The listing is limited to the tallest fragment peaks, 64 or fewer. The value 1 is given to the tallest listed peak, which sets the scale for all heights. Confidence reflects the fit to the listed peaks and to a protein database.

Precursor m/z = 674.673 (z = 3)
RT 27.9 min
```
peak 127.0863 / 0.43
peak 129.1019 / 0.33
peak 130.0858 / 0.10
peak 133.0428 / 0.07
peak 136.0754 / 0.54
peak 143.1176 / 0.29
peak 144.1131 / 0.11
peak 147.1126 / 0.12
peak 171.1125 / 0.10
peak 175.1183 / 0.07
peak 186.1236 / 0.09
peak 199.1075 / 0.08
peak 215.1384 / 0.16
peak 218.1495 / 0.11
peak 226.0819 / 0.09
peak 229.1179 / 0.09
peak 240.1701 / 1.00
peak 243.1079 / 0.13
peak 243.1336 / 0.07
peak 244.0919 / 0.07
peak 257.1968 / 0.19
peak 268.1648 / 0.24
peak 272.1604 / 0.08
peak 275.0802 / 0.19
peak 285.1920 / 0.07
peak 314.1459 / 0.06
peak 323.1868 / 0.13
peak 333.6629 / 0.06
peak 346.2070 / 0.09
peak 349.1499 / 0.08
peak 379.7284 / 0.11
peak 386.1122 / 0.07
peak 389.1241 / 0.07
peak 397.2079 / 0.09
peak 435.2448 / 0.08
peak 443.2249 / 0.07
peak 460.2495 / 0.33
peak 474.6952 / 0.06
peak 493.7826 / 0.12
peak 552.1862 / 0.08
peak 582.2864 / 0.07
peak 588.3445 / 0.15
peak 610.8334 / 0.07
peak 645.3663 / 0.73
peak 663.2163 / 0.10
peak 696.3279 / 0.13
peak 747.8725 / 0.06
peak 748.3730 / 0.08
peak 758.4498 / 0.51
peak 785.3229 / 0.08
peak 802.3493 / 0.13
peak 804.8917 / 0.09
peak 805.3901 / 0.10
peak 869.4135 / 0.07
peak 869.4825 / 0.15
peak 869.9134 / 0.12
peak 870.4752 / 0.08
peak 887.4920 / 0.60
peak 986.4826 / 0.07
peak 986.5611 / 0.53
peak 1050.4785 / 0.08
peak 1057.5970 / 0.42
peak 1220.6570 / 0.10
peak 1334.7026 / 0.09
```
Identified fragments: y1 +K at 147.1126, y2 +A at 218.1495, y3 +Q at 346.2070, y4 +N at 460.2495, y5 +K at 588.3445, y6 +G at 645.3663, y6^2 at 323.1868, y7 +L at 758.4498, y7^2 at 379.7284, y8 +E at 887.4920, y9 +V at 986.5611, y9^2 at 493.7826, y10 +A at 1057.5970, y11 +Y at 1220.6570, y11^2 at 610.8334, y12 +N at 1334.7026, y13^2 +C[Carbamidomethyl] at 747.8725, y14^2 +N at 804.8917, y15^2 +E at 869.4135, b2 +[Carbamyl]-KL at 285.1920, b6 at 802.3493, y1-H2O at 129.1019, y1-NH3 at 130.0858, y4-NH3 at 443.2249, y8-H2O at 869.4825, y8-H2O^2 at 435.2448, b2-NH3 at 268.1648, b3-NH3 at 397.2079, b3-NH3^2 at 199.1075, b6-NH3 at 785.3229, b7-NH3^2 at 474.6952, a1 at 144.1131, a2 at 257.1968, internal-AV-CO at 143.1176, internal-AV at 171.1125, internal-GK at 186.1236, internal-LE-CO at 215.1384, internal-EN-H2O at 226.0819, internal-VE at 229.1179, internal-NQ at 243.1079, internal-LE at 243.1336, internal-EN at 244.0919, internal-NC[Carbamidomethyl] at 275.0802, internal-NQA at 314.1459, internal-NYA at 349.1499, internal-NC[Carbamidomethyl]N at 389.1241, internal-NC[Carbamidomethyl]NY at 552.1862, Imm-C(cam) at 133.0428, Imm-Y at 136.0754, y13^2 M+1 at 748.3730, y14^2 M+1 at 805.3901, y15^2 M+1 at 869.9134
Assignment: [Carbamyl]-KLENC[Carbamidomethyl]NYAVELGKNQAK
Assignment confidence: 0.99
Modified residues: carbamylation on the N-terminus and carbamidomethylation on C5
Elemental formula: C85H140N26O29S
Theoretical neutral mass: 2021.0000 Da
Bond coverage: 15 of 16
Precursor neutral mass: 2020.997 Da

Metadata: The biological material was derived from Homo sapiens. Protease used: trypsin. Fragmentation type: HCD.